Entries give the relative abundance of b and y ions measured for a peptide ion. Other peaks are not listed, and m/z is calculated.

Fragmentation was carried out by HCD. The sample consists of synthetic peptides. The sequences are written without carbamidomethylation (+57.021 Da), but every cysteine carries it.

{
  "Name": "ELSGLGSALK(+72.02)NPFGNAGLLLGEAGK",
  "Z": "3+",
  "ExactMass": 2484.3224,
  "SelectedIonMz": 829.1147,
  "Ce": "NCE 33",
  "mz": [147.113, 204.134, 243.134, 275.171, 461.235, 687.404, 715.362, 828.446, 829.449, 857.509, 928.546, 1042.589, 1099.611, 1246.679, 1343.732],
  "y": [7, 2, 4, 4, 6, 5, 3, 2, 100, 5, 8, 2, 6, 3, 6],
  "ann": ["y1+", "y2+", "b2+", "y3+", "y5+", "y7+", "b8+", "b9+", "y16++", "y9+", "y10+", "y11+", "y12+", "y13+", "y14+"]
}

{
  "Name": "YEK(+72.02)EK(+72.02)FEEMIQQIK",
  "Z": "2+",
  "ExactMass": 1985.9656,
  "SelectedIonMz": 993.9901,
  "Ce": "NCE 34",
  "mz": [147.113, 260.197, 293.113, 388.255, 493.229, 516.314, 622.272, 629.398, 760.439, 822.388, 889.481, 920.937, 969.456, 1018.524, 1165.592, 1227.542, 1365.708, 1494.751, 1694.867],
  "y": [39, 26, 36, 24, 100, 59, 19, 41, 27, 11, 32, 4, 5, 48, 59, 8, 31, 24, 7],
  "ann": ["y1+", "y2+", "b2+", "y3+", "b3+", "y4+", "b4+", "y5+", "y6+", "b5+", "y7+", "b13++", "b6+", "y8+", "y9+", "b8+", "y10+", "y11+", "y12+"]
}

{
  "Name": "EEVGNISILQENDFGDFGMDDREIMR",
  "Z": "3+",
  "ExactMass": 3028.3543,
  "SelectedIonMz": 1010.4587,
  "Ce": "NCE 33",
  "mz": [175.119, 259.092, 306.159, 352.697, 358.161, 410.211, 415.182, 419.243, 529.225, 548.286, 635.289, 642.309, 692.803, 704.387, 721.314, 729.341, 794.848, 819.414, 852.361, 909.383, 934.441, 973.904, 1037.933, 1094.475, 1151.017, 1194.533, 1251.075, 1269.571, 1308.097, 1336.608, 1386.142, 1588.688],
  "y": [29, 64, 6, 6, 8, 13, 3, 12, 8, 13, 57, 9, 3, 31, 4, 3, 85, 33, 6, 17, 4, 27, 27, 69, 26, 100, 28, 33, 12, 28, 6, 4],
  "ann": ["y1+", "b2+", "y2+", "y5++", "b3+", "y6++", "b4+", "y3+", "b5+", "y4+", "y10++", "b6+", "y11++", "y5+", "y12++", "b7+", "y13++", "y6+", "y14++", "y15++", "y7+", "y16++", "y17++", "y18++", "y19++", "y20++", "y21++", "y10+", "y22++", "y23++", "y24++", "y13+"]
}

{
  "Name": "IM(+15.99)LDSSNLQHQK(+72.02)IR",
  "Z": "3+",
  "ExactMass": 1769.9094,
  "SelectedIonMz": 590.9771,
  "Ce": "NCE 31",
  "mz": [175.119, 261.127, 288.203, 374.211, 377.222, 488.319, 489.238, 497.793, 554.815, 598.331, 616.378, 641.847, 663.302, 699.360, 753.437, 755.902, 777.345, 829.420, 881.495, 890.429, 994.579, 1108.622, 1195.654, 1282.686, 1397.713],
  "y": [94, 100, 14, 18, 15, 31, 17, 16, 8, 19, 48, 75, 4, 48, 56, 77, 5, 35, 32, 8, 6, 4, 4, 5, 6],
  "ann": ["y1+", "b2+", "y2+", "b3+", "y5++", "y3+", "b4+", "y7++", "y8++", "y9++", "y4+", "y10++", "b6+", "y11++", "y5+", "y12++", "b7+", "y13++", "y6+", "b8+", "y7+", "y8+", "y9+", "y10+", "y11+"]
}

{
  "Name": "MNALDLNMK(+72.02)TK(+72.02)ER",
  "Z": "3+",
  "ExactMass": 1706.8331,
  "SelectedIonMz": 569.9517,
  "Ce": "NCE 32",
  "mz": [175.119, 246.091, 252.642, 303.166, 304.162, 317.128, 403.224, 430.212, 468.745, 504.278, 545.239, 582.308, 605.325, 639.822, 658.323, 772.366, 805.441, 903.406, 936.482, 1050.525, 1278.636, 1462.757],
  "y": [53, 36, 4, 5, 9, 21, 7, 11, 9, 31, 27, 9, 100, 1, 8, 6, 42, 14, 19, 6, 2, 1],
  "ann": ["y1+", "b2+", "y3++", "y4++", "y2+", "b3+", "y5++", "b4+", "y6++", "y3+", "b5+", "y8++", "y4+", "y9++", "b6+", "b7+", "y5+", "b8+", "y6+", "y7+", "y9+", "y11+"]
}

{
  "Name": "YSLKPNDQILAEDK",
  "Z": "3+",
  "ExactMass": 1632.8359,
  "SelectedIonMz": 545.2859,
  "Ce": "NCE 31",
  "mz": [147.113, 251.103, 262.140, 288.155, 344.697, 352.192, 364.187, 391.182, 409.706, 462.219, 473.735, 523.262, 530.277, 571.788, 575.304, 586.819, 622.338, 635.836, 688.388, 692.378, 703.377, 735.894, 818.404, 931.473, 946.463, 1045.516, 1059.547, 1142.569],
  "y": [29, 28, 54, 7, 4, 1, 6, 24, 12, 76, 2, 4, 5, 19, 100, 4, 1, 24, 27, 11, 3, 16, 19, 8, 24, 8, 3, 55],
  "ann": ["y1+", "b2+", "y2+", "y5++", "y6++", "b6++", "b3+", "y3+", "b7++", "y4+", "b8++", "y9++", "b9++", "y10++", "y5+", "b10++", "b11++", "y11++", "y6+", "y12++", "b6+", "y13++", "b7+", "y8+", "b8+", "y9+", "b9+", "y10+"]
}

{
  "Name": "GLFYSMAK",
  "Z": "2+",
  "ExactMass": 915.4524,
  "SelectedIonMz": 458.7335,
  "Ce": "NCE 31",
  "mz": [147.113, 171.113, 218.150, 300.147, 318.181, 349.190, 373.681, 436.222, 481.245, 599.286, 699.317, 746.354, 770.354, 859.438],
  "y": [25, 49, 30, 4, 8, 20, 10, 66, 1, 70, 1, 100, 3, 1],
  "ann": ["y1+", "b2+", "y2+", "y5++", "b3+", "y3+", "y6++", "y4+", "b4+", "y5+", "b6+", "y6+", "b7+", "y7+"]
}

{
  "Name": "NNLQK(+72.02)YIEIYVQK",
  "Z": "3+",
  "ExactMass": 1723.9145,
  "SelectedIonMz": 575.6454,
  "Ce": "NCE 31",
  "mz": [147.113, 229.093, 269.155, 275.171, 335.680, 342.177, 374.240, 390.219, 446.761, 470.236, 473.753, 537.303, 594.817, 628.350, 650.387, 670.352, 692.380, 779.430, 833.415, 892.514, 946.499, 1055.577, 1075.542],
  "y": [23, 42, 7, 40, 18, 31, 36, 1, 3, 23, 1, 57, 1, 7, 43, 62, 1, 100, 30, 29, 4, 5, 2],
  "ann": ["y1+", "b2+", "y4++", "y2+", "b5++", "b3+", "y3+", "y6++", "y7++", "b4+", "b7++", "y4+", "b9++", "y9++", "y5+", "b5+", "y10++", "y6+", "b6+", "y7+", "b7+", "y8+", "b8+"]
}